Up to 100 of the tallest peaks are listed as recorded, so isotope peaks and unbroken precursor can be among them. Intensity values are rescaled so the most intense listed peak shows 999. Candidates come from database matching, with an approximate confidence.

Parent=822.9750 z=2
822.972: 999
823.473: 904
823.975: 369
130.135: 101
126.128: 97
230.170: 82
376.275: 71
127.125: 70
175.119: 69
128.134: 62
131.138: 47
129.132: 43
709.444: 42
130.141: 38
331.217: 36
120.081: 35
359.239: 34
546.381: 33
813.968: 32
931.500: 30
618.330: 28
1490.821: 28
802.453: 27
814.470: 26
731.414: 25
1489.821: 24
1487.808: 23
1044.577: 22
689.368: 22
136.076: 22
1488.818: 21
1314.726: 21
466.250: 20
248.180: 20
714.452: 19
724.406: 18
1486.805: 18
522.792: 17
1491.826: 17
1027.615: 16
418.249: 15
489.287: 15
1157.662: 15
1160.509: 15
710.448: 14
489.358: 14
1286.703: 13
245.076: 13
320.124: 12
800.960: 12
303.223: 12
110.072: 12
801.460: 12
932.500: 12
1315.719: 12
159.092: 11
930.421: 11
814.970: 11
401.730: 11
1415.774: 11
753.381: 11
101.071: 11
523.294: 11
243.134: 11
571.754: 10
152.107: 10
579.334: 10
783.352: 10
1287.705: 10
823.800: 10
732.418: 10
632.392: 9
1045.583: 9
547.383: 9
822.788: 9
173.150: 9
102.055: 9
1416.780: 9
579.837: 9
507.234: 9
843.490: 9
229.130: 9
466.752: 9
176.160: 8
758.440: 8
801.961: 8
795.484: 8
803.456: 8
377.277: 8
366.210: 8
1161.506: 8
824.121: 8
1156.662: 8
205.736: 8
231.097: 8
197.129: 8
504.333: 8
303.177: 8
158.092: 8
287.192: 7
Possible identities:
1) [+229.1629]-TSAEAIELIELAR	99%
Modified residues: a TMT 6/10/11-plex tag on the N-terminus
Monoisotopic mass: 1643.9297 Da
Error: +3.5 ppm
Cleavages seen: 11 of 12
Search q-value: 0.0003
Residues the ladder does not order: L11-A12
Labelled peaks:
102.055 → Imm-E
126.128 → reporter
127.125 → reporter
128.134 → reporter
129.132 → reporter
130.135 → reporter
130.141 → reporter
131.138 → reporter
158.092 → y1-NH3
175.119 → y1
229.130 → y2-NH3
230.170 → whole tag
303.223 → a1
331.217 → b1
359.239 → y3
418.249 → b2
489.287 → b3
618.330 → b4
689.368 → b5
714.452 → y6
802.453 → b6
803.456 → b6 M+1
813.968 → p-H2O^2
814.470 → p-H2O^2 M+1
814.970 → p-H2O^2 M+2
822.972 → p^2
823.473 → p^2 M+1
823.975 → p^2 M+2
843.490 → y7
931.500 → b7
932.500 → b7 M+1
1027.615 → y9
1044.577 → b8
1045.583 → b8 M+1
1156.662 → y10
1157.662 → b9
1286.703 → b10
1287.705 → b10 M+1
1314.726 → y12
1315.719 → y12 M+1

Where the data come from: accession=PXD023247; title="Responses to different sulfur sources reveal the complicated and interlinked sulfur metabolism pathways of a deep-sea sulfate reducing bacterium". The sample derives from Oceanidesulfovibrio marinus. Proteolysis was carried out with trypsin. The peptide ions were fragmented by HCD; the mass spectrometer was Q Exactive Plus.